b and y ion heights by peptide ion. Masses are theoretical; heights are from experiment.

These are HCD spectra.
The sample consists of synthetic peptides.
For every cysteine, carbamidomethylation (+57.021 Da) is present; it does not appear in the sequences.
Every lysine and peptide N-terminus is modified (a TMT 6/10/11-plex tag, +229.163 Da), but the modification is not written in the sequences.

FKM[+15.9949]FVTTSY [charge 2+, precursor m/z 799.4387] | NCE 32
182.081 250 y1
269.113 464 y2
370.161 89 y3
377.239 214 b1
471.209 54 y4
514.804 767 b4^2
564.338 963 b5^2
614.862 999 b6^2
665.386 606 b7^2
708.902 339 b8^2
734.497 196 b2
1028.600 125 b4
1127.669 125 b5
1228.716 54 b6

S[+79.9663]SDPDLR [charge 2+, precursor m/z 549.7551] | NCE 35
175.119 120 y1
288.203 999 y2
397.169 30 b1
500.283 320 y4
599.228 250 b3
615.310 10 y5
702.342 10 y6
811.307 150 b5

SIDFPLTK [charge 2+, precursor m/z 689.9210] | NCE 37
317.202 290 b1
376.276 220 y1
430.286 120 b2
477.323 230 y2
545.313 999 b3
590.407 60 y3
687.460 509 y4
692.382 280 b4
789.434 70 b5
834.529 370 y5
902.518 70 b6
949.556 110 y6
1003.566 30 b7
1062.640 40 y7

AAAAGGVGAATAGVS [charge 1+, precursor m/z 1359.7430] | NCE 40
301.207 739 b1
372.244 969 b2
443.282 999 b3
514.319 480 b4
571.340 440 b5
628.362 799 b6
727.430 270 b7
784.451 460 b8
855.489 210 b9
926.526 90 b10
1027.573 30 b11

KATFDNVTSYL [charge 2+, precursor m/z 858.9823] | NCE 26
295.165 190 y2
382.197 40 y3
483.245 50 y4
511.308 639 b5^2
568.329 430 b6^2
587.428 50 b1
617.863 859 b7^2
658.465 30 b2
668.387 979 b8^2
696.356 10 y6
711.903 999 b9^2
759.513 30 b3
793.435 390 b10^2
906.581 20 b4
1021.608 80 b5
1135.651 70 b6
1234.720 110 b7
1335.767 60 b8
1422.799 30 b9

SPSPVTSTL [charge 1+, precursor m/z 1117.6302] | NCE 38
233.150 110 y2
317.202 999 b1
320.182 10 y3
414.255 60 b2
421.229 30 y4
501.287 739 b3
598.340 40 b4
617.350 140 y6
697.408 300 b5
798.456 150 b6
801.435 50 y8
885.488 80 b7
986.536 30 b8